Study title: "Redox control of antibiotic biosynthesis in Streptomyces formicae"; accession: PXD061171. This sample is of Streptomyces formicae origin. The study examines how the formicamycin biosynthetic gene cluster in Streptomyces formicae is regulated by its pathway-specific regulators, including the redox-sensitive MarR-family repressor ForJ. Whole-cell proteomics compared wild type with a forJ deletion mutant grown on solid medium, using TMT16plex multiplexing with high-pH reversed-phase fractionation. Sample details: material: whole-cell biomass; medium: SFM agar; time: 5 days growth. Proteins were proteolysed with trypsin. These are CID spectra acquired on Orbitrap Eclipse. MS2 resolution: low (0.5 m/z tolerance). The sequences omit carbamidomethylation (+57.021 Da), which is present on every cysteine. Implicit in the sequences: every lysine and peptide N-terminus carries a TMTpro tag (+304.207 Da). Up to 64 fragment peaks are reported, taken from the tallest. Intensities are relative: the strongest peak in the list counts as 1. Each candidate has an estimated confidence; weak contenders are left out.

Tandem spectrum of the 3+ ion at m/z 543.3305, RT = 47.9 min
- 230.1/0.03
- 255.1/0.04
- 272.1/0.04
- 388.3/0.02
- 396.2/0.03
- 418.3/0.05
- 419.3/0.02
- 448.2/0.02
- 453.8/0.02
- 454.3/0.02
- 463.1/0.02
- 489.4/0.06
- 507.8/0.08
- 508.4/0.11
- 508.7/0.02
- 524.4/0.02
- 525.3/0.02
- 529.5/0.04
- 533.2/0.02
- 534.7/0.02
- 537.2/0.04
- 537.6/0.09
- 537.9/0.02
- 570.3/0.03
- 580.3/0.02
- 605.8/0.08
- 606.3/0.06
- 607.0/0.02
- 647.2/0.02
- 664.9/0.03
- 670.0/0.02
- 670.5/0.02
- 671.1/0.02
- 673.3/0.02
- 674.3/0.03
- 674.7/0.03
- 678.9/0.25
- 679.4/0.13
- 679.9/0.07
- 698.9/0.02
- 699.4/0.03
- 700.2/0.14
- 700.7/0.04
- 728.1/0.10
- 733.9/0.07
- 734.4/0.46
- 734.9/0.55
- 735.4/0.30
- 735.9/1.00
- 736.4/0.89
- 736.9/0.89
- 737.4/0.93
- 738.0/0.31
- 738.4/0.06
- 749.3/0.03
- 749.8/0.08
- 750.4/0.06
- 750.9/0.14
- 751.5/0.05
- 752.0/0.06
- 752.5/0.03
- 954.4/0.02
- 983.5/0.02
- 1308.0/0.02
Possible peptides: {"IAGQYSKPR": "90%"}
Mods: only the fixed ones; Chemical formula: C61[13C]14H124N16[15N]4O19; Matched intensity: 9%; Bond coverage: 5 of 8; Measured neutral mass: 1626.970 Da
Annotation: 678.9 (b7^2) | 537.6 (prec-18^3) | 605.8 (y8^2) | 489.4 (b2) | 418.3 (b1) | 255.1 (y2-17) | 272.1 (y2) | 396.2 (y4^2) | 674.3 (b4) | 570.3 (y7^2) | 419.3 (b1 M+1)